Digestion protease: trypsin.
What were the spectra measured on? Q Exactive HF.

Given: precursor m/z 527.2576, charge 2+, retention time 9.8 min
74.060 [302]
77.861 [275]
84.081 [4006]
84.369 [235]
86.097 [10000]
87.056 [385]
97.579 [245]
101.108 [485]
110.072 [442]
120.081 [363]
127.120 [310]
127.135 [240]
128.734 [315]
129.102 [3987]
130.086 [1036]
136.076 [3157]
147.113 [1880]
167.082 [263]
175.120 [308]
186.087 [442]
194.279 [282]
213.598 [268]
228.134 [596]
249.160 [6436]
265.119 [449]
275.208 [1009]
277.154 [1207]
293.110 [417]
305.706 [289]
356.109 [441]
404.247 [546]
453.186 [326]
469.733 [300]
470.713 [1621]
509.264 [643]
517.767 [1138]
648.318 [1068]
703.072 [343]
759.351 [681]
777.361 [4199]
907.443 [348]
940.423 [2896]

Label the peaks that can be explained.
147.113 [y1 +K], 275.208 [y2 +K], 404.247 [y3 +E], 648.318 [y5 +ED], 777.361 [y6 +E], 940.423 [y7 +Y], 470.713 [y7(2+)], 277.154 [b2 +IY], 129.102 [y1-H2O], 130.086 [y1-NH3], 759.351 [y6-H2O], 249.160 [a2], 265.119 [internal-YE-CO], 293.110 [internal-YE], 84.081 [immonium K-NH3], 86.097 [immonium L/I], 101.108 [immonium K], 136.076 [immonium Y]

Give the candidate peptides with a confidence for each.
IYEEDEKK
Confidence in the match: high

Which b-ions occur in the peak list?
b2.

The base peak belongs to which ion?
m/z 86.097 = immonium L/I; the immonium ion of leucine or isoleucine.